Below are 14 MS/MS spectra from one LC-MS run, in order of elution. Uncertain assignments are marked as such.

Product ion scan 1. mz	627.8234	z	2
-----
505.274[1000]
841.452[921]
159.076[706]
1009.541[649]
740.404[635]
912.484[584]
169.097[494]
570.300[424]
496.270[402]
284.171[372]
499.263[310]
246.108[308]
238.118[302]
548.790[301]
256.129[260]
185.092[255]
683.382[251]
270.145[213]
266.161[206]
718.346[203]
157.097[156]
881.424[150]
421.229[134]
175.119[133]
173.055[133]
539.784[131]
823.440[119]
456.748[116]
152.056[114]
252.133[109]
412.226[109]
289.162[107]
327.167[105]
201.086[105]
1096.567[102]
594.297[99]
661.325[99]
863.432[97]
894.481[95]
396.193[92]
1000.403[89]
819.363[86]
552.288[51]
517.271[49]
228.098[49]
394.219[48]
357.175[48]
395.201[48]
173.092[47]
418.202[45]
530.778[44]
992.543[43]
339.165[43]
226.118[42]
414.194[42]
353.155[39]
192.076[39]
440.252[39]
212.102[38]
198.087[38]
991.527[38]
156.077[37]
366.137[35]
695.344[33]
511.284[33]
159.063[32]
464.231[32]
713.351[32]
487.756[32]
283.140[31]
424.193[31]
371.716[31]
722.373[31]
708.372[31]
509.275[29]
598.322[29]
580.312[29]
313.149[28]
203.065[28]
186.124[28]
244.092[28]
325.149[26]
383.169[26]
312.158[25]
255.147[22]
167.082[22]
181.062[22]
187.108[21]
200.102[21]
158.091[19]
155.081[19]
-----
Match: unknown
Observed mass: 1253.632 Da
Seems to contain ions of: DGANQRQDDYGGSVENR, charge 3, m/z 627.61; its peaks: 173.055 [b2]; 175.119 [y1]; 244.092 [b3]; 289.162 [y2]; 418.202 [y3]; 517.271 [y4]; 661.325 [y6]; 718.346 [y7]; 1000.403 [b9]

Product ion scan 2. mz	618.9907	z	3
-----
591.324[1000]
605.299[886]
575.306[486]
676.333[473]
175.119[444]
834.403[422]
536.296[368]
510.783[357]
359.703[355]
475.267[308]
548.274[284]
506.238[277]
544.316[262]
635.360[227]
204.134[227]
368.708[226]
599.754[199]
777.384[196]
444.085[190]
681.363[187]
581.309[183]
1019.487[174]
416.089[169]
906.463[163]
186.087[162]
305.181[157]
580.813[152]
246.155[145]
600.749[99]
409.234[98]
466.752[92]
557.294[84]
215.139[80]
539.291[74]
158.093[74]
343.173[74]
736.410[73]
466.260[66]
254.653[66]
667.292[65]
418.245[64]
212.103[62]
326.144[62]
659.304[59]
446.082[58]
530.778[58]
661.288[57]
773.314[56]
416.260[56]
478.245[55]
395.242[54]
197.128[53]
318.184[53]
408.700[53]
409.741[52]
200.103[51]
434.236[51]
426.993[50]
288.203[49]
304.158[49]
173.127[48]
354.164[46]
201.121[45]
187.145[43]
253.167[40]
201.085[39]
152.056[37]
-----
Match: not identified
Observed mass: 1853.950 Da
Seems to contain ions of: IREHVTVNAGTAGGGGTTR, charge 3, m/z 618.66; its peaks: 175.119 [y1]; 434.236 [y4]; 536.296 [b4]; 548.274 [y6]; 605.299 [y7]; 635.360 [b5]; 676.333 [y8]; 736.410 [b6]; 777.384 [y9]; 834.403 [y10]; 1019.487 [y12]

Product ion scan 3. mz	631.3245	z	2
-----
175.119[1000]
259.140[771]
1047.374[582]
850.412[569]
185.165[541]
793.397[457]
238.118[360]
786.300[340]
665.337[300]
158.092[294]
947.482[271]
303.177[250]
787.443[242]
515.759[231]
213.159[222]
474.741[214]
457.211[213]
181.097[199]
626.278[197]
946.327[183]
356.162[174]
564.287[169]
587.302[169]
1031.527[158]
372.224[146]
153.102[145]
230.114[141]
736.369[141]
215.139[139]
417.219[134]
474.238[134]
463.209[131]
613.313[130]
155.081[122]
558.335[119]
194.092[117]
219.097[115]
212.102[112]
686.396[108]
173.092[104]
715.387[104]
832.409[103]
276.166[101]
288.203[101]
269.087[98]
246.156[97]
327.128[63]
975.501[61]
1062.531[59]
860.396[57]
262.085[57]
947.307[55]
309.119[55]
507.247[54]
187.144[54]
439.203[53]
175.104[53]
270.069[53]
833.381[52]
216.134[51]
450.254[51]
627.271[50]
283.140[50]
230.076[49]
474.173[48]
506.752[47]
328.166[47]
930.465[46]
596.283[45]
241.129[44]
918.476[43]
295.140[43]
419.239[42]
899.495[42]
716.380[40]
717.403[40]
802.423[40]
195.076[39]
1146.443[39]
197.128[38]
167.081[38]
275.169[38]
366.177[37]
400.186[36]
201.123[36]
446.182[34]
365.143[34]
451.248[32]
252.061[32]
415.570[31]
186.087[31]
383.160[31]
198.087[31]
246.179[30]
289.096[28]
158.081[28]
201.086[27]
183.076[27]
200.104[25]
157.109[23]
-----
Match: unassigned
Observed mass: 1260.634 Da

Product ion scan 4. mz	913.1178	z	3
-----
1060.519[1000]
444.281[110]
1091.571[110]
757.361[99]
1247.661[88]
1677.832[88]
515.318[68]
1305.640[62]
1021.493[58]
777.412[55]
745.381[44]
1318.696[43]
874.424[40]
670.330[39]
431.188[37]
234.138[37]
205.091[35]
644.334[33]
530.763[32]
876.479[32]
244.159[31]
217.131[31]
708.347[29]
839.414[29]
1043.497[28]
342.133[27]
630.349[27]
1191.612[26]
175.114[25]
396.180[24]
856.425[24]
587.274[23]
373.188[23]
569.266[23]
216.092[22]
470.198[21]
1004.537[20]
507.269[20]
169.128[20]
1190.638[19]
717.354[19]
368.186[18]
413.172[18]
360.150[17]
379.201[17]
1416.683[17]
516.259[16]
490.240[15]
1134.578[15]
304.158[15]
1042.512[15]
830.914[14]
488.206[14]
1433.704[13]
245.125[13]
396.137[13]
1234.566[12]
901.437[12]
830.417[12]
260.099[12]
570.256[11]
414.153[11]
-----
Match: none found
Observed mass: 2736.332 Da

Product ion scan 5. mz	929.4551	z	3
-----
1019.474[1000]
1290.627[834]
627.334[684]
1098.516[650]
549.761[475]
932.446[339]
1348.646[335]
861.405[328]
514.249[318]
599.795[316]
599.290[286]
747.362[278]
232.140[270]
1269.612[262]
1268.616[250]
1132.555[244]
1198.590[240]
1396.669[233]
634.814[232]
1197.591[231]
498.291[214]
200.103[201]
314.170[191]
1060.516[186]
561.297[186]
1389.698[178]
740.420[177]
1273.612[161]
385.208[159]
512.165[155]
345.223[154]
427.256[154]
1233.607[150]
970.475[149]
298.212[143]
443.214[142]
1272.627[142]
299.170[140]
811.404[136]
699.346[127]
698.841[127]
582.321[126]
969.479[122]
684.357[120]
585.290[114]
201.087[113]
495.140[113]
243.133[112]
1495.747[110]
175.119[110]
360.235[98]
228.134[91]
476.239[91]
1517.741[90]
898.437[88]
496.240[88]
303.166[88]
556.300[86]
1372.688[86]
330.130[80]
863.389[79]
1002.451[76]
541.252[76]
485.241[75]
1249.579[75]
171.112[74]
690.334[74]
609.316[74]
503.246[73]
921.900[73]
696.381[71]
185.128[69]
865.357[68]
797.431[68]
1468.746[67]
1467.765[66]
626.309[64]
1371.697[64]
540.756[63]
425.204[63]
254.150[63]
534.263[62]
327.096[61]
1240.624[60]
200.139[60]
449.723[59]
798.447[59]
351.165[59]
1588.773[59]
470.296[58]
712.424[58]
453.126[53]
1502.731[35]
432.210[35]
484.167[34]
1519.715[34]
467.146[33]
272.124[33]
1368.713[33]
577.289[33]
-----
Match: unassigned
Observed mass: 2785.343 Da
Seems to contain ions of: AASRPVNDSAEVAQVGTISANGESEIGR, charge 3, m/z 929.13; its peaks: 175.119 [y1]; 232.140 [y2]; 345.223 [y3]; 561.297 [y5]; 696.381 [b7]; 747.362 [y7]; 811.404 [b8]; 861.405 [y8]; 898.437 [b9]; 932.446 [y9]; 969.479 [b10]; 1019.474 [y10]; 1098.516 [b11]; 1132.555 [y11]; 1197.591 [b12]; 1233.607 [y12]; 1268.616 [b13]; 1290.627 [y13]; 1389.698 [y14]; 1495.747 [b15]

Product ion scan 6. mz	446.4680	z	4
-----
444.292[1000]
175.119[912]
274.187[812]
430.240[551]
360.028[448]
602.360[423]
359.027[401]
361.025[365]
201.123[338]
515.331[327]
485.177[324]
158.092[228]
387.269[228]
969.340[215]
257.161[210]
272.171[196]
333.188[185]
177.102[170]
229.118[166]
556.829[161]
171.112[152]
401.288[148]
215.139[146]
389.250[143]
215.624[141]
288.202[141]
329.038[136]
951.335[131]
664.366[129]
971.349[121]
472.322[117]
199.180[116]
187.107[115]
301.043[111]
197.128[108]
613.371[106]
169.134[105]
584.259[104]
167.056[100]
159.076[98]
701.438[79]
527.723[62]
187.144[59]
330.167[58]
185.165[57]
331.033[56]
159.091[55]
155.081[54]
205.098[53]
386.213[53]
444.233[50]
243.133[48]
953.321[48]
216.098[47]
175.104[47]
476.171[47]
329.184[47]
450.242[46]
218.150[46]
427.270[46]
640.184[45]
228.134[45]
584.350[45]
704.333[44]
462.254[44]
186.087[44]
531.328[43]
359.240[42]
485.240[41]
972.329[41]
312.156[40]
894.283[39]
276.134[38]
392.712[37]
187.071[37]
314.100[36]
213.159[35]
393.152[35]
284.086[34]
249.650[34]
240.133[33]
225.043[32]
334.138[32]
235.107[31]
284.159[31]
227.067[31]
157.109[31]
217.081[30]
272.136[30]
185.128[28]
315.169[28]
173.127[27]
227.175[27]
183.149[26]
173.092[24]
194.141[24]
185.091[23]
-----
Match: no peptide assigned
Observed mass: 1781.843 Da

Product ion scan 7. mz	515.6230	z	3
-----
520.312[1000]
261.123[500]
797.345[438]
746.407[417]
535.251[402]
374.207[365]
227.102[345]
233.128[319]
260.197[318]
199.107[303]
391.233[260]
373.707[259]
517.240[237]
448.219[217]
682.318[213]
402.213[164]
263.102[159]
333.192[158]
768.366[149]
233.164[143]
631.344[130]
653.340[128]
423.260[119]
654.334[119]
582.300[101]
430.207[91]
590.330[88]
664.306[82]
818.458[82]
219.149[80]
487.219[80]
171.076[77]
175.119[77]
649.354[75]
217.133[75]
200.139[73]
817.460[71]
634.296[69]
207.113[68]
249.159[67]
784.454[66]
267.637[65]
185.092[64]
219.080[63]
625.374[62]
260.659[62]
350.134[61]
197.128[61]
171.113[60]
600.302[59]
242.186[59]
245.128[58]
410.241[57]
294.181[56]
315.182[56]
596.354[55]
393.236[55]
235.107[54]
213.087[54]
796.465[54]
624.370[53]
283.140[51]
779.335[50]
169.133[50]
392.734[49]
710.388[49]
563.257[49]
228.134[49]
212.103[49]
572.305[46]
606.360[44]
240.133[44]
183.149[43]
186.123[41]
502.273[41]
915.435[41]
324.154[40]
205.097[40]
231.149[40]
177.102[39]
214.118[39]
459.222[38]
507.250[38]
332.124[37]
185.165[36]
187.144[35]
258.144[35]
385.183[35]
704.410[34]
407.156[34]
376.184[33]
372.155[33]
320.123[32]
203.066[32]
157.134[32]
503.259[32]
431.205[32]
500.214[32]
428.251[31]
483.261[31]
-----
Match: no peptide assigned
Observed mass: 1543.847 Da
Seems to contain ions of: KGFDSFDPEPYLK, charge 3, m/z 514.92; its peaks: 186.123 [b2]; 260.197 [y2]; 333.192 [b3]; 423.260 [y3]; 448.219 [b4]; 520.312 [y4]; 535.251 [b5]; 649.354 [y5]; 682.318 [b6]; 746.407 [y6]; 797.345 [b7]

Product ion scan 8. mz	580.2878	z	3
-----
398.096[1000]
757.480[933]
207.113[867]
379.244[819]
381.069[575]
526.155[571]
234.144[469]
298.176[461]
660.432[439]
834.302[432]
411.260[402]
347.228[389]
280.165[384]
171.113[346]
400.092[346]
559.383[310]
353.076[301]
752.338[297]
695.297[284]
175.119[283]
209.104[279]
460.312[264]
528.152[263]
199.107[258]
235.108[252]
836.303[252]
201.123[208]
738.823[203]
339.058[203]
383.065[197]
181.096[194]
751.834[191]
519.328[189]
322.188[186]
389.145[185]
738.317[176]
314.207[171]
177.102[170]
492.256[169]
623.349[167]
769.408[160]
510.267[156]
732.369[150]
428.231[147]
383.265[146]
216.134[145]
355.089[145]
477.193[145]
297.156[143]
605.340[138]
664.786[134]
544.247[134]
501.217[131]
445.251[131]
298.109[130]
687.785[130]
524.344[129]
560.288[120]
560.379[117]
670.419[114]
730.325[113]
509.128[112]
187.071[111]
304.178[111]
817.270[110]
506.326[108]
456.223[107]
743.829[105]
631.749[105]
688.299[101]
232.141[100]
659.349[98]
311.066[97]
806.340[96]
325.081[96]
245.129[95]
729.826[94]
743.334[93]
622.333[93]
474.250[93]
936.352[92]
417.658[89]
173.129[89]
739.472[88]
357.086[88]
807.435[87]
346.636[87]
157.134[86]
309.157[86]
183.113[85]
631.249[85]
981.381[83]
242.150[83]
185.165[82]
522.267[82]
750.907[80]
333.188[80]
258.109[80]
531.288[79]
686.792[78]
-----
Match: no confident match
Observed mass: 1737.842 Da

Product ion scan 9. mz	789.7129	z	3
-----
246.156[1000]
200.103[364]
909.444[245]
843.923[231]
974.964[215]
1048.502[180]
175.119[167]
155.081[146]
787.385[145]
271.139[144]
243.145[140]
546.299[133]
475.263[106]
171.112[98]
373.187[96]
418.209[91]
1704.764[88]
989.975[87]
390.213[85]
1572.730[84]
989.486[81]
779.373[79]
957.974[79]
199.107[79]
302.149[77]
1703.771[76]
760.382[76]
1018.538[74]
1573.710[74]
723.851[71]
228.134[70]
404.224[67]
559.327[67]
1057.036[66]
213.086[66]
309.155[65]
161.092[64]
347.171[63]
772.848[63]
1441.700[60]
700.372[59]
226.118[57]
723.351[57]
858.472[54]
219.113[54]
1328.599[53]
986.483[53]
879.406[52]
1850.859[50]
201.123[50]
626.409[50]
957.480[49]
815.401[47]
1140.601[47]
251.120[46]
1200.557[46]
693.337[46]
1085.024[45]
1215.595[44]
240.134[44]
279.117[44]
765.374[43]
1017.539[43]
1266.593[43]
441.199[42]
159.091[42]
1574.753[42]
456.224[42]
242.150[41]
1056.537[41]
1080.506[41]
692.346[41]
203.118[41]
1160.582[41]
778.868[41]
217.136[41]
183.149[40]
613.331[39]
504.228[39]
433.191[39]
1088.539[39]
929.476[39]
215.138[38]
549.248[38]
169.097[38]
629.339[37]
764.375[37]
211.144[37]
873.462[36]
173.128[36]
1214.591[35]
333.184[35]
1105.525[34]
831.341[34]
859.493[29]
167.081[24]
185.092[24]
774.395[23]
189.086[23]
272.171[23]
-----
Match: not identified
Observed mass: 2366.117 Da
Seems to contain ions of: TSPTPIRFEMPDLDAM(+15.99)AAATGR, charge 3, m/z 788.71; its peaks: 175.119 [y1]; 189.086 [b2]; 404.224 [y4]; 475.263 [y5]; 546.299 [y6]; 693.337 [y7]; 764.375 [y8]; 1160.582 [b10]

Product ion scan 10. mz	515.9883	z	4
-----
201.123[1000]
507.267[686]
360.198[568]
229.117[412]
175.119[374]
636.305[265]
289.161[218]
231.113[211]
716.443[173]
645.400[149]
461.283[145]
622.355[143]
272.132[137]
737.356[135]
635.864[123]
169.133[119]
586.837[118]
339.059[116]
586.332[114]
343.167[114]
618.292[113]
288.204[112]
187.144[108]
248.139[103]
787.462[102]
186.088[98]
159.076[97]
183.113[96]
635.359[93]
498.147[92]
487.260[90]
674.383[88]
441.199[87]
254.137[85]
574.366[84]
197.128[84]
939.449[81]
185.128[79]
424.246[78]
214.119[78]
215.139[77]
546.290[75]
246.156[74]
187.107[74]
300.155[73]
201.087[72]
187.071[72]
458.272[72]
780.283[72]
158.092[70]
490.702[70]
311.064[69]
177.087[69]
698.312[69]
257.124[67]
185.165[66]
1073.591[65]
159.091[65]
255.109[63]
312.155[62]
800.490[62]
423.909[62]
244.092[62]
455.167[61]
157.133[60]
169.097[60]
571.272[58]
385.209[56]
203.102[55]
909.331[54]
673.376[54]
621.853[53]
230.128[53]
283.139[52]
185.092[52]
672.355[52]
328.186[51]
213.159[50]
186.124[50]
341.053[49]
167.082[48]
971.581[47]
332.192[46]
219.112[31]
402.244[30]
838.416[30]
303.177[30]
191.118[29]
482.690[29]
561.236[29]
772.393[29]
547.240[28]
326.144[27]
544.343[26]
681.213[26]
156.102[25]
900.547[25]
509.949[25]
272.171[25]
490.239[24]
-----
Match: unknown
Observed mass: 2059.924 Da
Seems to contain ions of: ADIAAEAILKEELR, charge 3, m/z 514.62; its peaks: 175.119 [y1]; 187.071 [b2]; 288.204 [y2]; 300.155 [b3]; 546.290 [y4]; 571.272 [b6]; 674.383 [y5]; 787.462 [y6]; 900.547 [y7]

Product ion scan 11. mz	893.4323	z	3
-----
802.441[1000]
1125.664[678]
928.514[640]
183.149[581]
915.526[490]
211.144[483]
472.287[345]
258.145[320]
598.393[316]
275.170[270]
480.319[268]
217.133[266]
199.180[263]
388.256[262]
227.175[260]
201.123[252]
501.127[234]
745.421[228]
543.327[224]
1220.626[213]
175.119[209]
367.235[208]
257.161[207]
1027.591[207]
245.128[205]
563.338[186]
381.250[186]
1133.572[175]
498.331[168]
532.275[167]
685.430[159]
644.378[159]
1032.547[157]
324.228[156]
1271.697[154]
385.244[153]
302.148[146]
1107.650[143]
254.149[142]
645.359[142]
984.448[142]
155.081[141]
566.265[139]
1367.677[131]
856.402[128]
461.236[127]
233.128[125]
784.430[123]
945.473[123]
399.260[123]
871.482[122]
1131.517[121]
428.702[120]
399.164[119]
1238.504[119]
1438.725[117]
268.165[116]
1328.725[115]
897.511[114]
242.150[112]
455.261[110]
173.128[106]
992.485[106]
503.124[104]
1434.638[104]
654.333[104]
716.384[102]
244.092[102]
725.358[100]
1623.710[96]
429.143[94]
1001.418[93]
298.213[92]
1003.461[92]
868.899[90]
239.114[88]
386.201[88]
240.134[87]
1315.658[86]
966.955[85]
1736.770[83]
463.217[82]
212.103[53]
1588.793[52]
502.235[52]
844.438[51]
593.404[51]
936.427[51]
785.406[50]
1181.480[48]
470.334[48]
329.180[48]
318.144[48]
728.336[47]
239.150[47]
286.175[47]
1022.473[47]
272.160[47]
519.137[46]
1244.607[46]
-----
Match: unidentified
Observed mass: 2677.275 Da

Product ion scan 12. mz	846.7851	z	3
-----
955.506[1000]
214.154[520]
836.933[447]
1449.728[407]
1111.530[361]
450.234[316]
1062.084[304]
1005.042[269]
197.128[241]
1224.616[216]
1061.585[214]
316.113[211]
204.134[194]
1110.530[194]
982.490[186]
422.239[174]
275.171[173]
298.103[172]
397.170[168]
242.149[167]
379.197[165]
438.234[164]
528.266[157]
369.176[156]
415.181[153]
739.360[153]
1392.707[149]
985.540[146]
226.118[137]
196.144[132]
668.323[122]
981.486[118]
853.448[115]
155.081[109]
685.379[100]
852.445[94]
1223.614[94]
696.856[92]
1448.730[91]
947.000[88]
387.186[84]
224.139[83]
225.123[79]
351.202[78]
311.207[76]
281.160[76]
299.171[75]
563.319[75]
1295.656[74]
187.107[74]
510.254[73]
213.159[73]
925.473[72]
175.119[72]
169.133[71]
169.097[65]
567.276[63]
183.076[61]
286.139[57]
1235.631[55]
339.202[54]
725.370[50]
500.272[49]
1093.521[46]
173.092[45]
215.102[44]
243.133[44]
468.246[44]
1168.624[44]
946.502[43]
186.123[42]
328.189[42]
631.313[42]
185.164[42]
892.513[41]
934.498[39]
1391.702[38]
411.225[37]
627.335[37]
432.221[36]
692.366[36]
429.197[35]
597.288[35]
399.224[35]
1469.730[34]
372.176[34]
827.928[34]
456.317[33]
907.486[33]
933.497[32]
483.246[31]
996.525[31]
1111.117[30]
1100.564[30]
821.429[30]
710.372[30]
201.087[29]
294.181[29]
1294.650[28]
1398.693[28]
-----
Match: no peptide assigned
Observed mass: 2537.333 Da
Seems to contain ions of: QIGPALEELATEYAGK, charge 2, m/z 845.44; its peaks: 204.134 [y2]; 242.149 [b2]; 275.171 [y3]; 299.171 [b3]; 438.234 [y4]; 567.276 [y5]; 668.323 [y6]; 739.360 [y7]; 852.445 [y8]; 981.486 [y9]; 1110.530 [y10]; 1223.614 [y11]; 1294.650 [y12]; 1391.702 [y13]; 1448.730 [y14]

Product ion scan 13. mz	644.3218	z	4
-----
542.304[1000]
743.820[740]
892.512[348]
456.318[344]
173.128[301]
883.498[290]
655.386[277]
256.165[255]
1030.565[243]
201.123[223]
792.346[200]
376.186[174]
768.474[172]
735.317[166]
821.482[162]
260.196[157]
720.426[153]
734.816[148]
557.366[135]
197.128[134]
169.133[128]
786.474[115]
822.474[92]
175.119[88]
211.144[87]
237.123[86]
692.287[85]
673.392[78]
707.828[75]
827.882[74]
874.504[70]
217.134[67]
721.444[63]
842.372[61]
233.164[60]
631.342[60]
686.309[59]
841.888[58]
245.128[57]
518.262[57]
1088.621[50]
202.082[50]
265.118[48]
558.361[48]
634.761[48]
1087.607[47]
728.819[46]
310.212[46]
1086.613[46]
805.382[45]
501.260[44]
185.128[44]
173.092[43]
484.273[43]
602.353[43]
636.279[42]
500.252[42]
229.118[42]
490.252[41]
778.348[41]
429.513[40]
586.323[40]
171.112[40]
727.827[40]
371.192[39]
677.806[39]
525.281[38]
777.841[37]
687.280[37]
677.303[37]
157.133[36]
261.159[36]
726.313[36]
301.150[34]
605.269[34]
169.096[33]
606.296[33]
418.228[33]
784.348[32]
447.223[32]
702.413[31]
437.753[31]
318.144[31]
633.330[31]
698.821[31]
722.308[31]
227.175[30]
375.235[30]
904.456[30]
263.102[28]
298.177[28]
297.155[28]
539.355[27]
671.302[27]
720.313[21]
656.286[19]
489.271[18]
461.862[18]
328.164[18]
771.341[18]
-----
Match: not identified
Observed mass: 2573.258 Da
Seems to contain ions of: SISNVIAAIAAEK, charge 2, m/z 643.87; its peaks: 201.123 [b2]; 418.228 [y4]; 602.353 [y6]; 673.392 [y7]; 786.474 [y8]; 1086.613 [y11]

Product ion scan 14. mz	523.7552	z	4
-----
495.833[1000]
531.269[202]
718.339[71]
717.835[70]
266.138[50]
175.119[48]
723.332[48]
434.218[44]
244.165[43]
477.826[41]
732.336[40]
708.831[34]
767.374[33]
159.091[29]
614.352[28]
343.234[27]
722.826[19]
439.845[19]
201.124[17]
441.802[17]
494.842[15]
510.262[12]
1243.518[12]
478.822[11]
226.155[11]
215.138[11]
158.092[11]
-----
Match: unidentified
Observed mass: 2090.992 Da

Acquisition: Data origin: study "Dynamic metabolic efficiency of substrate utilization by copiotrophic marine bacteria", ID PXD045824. Organisms in this study: Alteromonas macleodii and Ruegeria pomeroyi DSS-3. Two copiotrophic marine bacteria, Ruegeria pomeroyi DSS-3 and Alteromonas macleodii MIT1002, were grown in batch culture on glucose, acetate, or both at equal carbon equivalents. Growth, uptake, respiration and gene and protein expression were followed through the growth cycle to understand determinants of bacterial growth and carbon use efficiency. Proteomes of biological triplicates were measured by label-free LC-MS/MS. The sample: strain: DSS-3; material: cells; medium: acetate. Proteins were digested with trypsin. The experiment used Orbitrap Fusion as its mass spectrometer.